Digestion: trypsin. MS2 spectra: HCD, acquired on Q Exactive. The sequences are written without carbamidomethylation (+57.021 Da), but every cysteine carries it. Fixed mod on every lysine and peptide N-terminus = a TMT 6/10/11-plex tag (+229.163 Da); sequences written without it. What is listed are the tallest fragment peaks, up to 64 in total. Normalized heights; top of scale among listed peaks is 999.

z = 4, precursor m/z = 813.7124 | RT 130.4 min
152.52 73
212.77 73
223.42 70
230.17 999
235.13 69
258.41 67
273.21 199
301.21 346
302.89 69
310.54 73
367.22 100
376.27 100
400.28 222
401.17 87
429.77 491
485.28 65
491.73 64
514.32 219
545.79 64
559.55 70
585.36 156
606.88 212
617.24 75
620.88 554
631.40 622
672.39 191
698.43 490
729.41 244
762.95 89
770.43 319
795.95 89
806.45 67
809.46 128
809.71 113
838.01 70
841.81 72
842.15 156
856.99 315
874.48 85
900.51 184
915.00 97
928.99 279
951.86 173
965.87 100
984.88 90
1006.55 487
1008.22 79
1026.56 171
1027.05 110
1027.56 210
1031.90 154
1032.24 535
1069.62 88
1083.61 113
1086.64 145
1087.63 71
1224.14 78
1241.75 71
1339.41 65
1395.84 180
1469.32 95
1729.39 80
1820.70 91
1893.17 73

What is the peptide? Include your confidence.
1. AVNASGPGKPSDTSEPVLVEARPGTK (prob. 99%)

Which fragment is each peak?
cleaved tag (230.17), a1 (273.21), b1 (301.21), y1 (376.27), b2 (400.28), internal-PSDT (401.17), y6^2+ (429.77), b3 (514.32), b4 (585.36), internal-PSDTSE (617.24), b9^2+ (620.88), y4 (631.40), b5 (672.39), y11^2+ (698.43), b6 (729.41), y12^2+ (762.95), b12^2+ (770.43), y19^3+ (809.46), y20^3+ (841.81), y20^3+ isotope (842.15), y14^2+ (856.99), b22^3+ (874.48), b15^2+ (928.99), y17^2+ (1006.55), b17^2+ (1027.05), b17^2+ isotope (1027.56), y8-NH3 (1069.62), y8 (1086.64), y8 isotope (1087.63), y11 (1395.84)